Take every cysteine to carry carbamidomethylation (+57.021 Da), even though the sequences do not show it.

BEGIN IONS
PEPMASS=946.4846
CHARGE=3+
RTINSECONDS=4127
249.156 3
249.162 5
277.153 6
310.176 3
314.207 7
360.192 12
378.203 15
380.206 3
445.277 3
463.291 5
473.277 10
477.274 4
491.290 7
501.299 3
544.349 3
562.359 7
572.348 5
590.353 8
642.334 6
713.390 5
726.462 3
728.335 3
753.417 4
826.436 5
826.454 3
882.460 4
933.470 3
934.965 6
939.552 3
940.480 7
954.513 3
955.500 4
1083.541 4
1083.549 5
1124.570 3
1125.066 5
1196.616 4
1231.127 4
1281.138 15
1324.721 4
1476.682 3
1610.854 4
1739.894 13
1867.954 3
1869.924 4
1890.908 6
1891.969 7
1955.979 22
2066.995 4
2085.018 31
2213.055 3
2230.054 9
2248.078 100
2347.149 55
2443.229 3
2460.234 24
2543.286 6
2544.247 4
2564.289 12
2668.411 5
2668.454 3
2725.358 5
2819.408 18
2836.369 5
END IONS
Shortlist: {"LYTLVYESEENATKIEQALNFAYK": 0.90}
PTMs: none | Calculated mass: 2836.4171 Da | Error: +5.2 ppm | Matched intensity: 78% | Bond coverage: 17 of 23 | Measured neutral mass: 2836.432 Da
Assigned peaks: 249.162 a2, 277.153 b2, 310.176 y2, 314.207 int. TLV, 360.192 b3-H2O, 378.203 b3, 463.291 a4, 473.277 b4-H2O, 477.274 int. YTLV, 491.290 b4, 562.359 a5, 572.348 b5-H2O, 590.353 b5, 642.334 y5, 713.390 y12(2+), 753.417 b6, 826.454 y7, 882.460 b7, 933.470 b16-H2O(2+), 934.965 y16(2+), 940.480 p-H2O(3+), 954.513 y8, 1083.549 y9, 1196.616 y10, 1281.138 y22(2+), 1324.721 y11, 1610.854 y14, 1739.894 y15, 1955.979 y17, 2066.995 y18-H2O, 2085.018 y18, 2230.054 y19-H2O, 2248.078 y19, 2347.149 y20, 2443.229 y21-NH3, 2460.234 y21, 2543.286 y22-H2O, 2544.247 y22-NH3

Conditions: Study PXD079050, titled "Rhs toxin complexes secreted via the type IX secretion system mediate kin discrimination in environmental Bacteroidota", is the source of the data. The specimen is from Chryseobacterium nematophagum. Sample details: material: culture supernatant (secreted proteins); genotype: wild type; time: overnight culture; extract: TCA precipitation. Proteins were cut into peptides with trypsin. Instrument of acquisition: timsTOF HT.